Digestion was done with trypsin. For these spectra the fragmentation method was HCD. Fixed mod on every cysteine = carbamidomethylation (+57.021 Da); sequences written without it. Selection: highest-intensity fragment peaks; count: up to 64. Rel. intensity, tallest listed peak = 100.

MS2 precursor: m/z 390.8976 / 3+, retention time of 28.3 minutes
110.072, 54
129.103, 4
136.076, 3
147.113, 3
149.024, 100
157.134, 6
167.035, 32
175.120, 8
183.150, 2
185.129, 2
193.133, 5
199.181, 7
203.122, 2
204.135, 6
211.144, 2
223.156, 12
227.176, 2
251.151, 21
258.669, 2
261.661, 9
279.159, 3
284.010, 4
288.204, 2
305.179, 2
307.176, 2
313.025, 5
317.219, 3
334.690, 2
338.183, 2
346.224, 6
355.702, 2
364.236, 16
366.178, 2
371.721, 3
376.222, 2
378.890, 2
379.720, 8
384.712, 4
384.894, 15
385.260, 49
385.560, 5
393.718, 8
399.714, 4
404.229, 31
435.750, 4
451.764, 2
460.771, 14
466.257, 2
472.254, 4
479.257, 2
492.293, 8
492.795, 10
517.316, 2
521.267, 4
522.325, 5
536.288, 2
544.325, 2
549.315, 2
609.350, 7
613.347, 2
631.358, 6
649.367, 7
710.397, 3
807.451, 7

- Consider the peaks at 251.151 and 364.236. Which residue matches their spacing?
  A gap of 113.085 fits leucine or isoleucine (L/I), residue mass 113.084.

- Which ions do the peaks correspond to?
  [(175.120, "y1 +R"), (288.204, "y2 +I"), (385.260, "y3 +P"), (193.133, "y3^2"), (261.661, "y4^2 +H"), (609.350, "y5 +S"), (305.179, "y5^2"), (710.397, "y6 +T"), (355.702, "y6^2"), (807.451, "y7 +P"), (404.229, "y7^2"), (460.771, "y8^2 +I"), (517.316, "y9^2 +L"), (251.151, "b2 +HL"), (364.236, "b3 +I"), (649.367, "b6 +PTS"), (393.718, "b7^2 +H"), (451.764, "y8-18^2"), (346.224, "b3-18"), (544.325, "b5-18"), (631.358, "b6-18"), (384.712, "b7-18^2"), (223.156, "a2"), (384.894, "parent-18^3"), (183.150, "internal-IP-28"), (199.181, "internal-LI-28"), (211.144, "internal-IP"), (227.176, "internal-LI"), (110.072, "imm(H)")]

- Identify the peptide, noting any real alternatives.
  HLIPTSHPIR
How sure: 0.99

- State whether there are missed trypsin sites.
  The peptide contains none.

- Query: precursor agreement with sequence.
  Since the calculated m/z is 390.8963, the error works out to +3.4 ppm.

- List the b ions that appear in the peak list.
  b2, b3, b6 and b7.